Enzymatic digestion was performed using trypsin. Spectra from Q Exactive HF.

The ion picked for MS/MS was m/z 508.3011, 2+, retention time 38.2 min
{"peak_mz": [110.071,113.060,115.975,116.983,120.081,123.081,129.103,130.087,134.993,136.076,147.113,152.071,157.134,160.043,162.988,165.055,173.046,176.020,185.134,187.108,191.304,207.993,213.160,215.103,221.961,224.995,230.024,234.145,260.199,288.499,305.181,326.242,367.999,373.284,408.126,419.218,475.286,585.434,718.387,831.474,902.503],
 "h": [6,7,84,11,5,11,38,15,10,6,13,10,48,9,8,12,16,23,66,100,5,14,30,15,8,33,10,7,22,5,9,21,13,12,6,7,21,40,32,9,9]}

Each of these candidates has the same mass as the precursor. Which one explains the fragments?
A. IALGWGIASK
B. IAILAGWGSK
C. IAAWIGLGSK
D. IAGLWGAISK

Option A: IALGWGIASK.

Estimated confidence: firm
Explained peaks: [(129.103, "y1-H2O"), (130.087, "y1-NH3"), (147.113, "y1"), (157.134, "a2"), (234.145, "y2"), (305.181, "y3"), (475.286, "y5"), (718.387, "y7"), (831.474, "y8"), (902.503, "y9")]